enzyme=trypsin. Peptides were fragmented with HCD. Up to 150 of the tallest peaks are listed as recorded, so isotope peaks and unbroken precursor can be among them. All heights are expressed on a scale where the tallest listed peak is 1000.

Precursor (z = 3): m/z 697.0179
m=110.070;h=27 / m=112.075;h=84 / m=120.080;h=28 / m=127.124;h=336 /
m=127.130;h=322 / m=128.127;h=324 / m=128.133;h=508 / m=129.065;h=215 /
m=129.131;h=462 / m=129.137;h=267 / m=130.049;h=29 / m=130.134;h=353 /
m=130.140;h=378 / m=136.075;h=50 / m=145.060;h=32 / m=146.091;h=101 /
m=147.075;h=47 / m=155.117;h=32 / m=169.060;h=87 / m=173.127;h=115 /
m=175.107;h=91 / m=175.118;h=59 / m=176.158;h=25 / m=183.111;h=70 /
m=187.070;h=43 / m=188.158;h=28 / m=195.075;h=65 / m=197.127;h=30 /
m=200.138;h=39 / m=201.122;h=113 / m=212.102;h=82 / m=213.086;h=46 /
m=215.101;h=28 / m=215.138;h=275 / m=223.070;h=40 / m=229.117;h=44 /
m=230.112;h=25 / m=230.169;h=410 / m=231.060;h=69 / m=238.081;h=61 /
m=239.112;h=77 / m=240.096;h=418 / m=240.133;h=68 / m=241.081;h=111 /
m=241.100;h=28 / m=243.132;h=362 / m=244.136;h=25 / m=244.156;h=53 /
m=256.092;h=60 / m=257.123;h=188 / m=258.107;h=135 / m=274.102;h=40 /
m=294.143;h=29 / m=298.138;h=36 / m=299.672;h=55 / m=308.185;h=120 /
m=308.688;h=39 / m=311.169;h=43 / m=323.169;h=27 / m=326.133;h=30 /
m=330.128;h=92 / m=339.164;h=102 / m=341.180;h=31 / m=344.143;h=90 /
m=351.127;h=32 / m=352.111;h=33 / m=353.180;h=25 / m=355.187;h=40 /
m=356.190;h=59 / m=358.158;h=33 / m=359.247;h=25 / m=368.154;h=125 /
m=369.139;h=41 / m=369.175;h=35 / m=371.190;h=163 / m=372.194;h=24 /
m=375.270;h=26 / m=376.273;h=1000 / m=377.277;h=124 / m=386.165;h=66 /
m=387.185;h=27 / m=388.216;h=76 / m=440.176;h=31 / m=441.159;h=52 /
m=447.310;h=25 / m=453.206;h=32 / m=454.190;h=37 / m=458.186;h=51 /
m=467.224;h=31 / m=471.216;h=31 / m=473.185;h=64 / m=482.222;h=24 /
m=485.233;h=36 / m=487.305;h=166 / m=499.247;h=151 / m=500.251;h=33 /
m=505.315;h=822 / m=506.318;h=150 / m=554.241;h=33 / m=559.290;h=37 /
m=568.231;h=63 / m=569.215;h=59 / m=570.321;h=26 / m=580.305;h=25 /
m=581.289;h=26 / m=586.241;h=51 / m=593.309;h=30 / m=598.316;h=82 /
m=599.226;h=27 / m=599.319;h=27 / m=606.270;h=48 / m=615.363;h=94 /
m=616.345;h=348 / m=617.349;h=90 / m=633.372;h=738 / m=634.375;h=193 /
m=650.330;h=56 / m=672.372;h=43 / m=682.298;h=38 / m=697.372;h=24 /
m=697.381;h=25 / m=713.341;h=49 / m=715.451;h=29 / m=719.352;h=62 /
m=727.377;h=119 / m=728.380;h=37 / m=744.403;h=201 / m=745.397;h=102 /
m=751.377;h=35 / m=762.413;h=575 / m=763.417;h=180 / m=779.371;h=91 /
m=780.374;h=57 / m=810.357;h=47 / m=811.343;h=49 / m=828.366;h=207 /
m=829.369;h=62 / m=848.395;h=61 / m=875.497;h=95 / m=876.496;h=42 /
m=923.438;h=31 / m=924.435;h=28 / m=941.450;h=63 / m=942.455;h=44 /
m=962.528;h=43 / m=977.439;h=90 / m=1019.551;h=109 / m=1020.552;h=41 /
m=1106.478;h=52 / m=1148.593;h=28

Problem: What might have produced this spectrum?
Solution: LEQQVDDLEGSLEQEK[TMT6plex]
Certainty: near certain

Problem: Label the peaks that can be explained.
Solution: y1 = 376.27, y2 = 505.32, y3 = 633.37, y4 = 762.41, y5 = 875.50, y6 = 962.53, y7 = 1019.55, y8 = 1148.59, b2 = 243.13, b3 = 371.19, b4 = 499.25, b5 = 598.32, b6 = 713.34, b7 = 828.37, b8 = 941.45, y1-NH3 = 359.25, y2-H2O = 487.31, y2-H2O++ = 244.16, y3-H2O = 615.36, y3-NH3 = 616.35, y3-H2O++ = 308.19, y4-H2O = 744.40, b3-H2O = 353.18, b4-NH3 = 482.22, b5-H2O = 580.31, b5-NH3 = 581.29, b7-H2O = 810.36, b7-NH3 = 811.34, b8-H2O = 923.44, a2 = 215.14, a5 = 570.32, internal GS = 145.06, internal EG-H2O = 169.06, internal SL-CO = 173.13, internal SL-H2O = 183.11, internal EG = 187.07, internal SL = 201.12, internal VD = 215.10, internal DL = 229.12, internal EQ-CO = 230.11, internal DD = 231.06, internal EQ-H2O = 240.10, internal EGS-H2O = 256.09, internal QQ = 257.12, internal EQ = 258.11, internal EGS = 274.10, internal VDD = 330.13, internal DDL = 344.14, internal QQV = 356.19, internal DLE = 358.16, internal EQQ-H2O = 368.15, internal EQQ = 386.17, internal LEGS = 387.19, internal QVDD = 458.19, internal QQVD = 471.22, internal DDLE = 473.19, internal EQQV = 485.23, tag ion = 230.17, reporter = 127.12, reporter = 127.13, reporter = 128.13, reporter = 128.13, reporter = 129.13, reporter = 129.14, reporter = 130.13, reporter = 130.14, internal EQ-H2O M+1 = 241.10, b2 M+1 = 244.14, y3-H2O++ M+1 = 308.69, b3 M+1 = 372.19, y1 M+1 = 377.28, b4 M+1 = 500.25, y2 M+1 = 506.32, b5 M+1 = 599.32, y3-NH3 M+1 = 617.35, y3 M+1 = 634.38, y4 M+1 = 763.42, b7 M+1 = 829.37, y5 M+1 = 876.50, b8-H2O M+1 = 924.44, b8 M+1 = 942.46, y7 M+1 = 1020.55

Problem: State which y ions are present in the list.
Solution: y1, y2, y3, y4, y5, y6, y7 and y8.

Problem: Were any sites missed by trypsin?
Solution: No.

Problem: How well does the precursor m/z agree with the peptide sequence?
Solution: A theoretical m/z of 697.0215 puts the error at -5.1 ppm.

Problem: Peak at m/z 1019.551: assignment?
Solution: The ion y7 gives the peak at m/z 1019.551; it corresponds to the last 7 residues (GSLEQEK), charge 1+.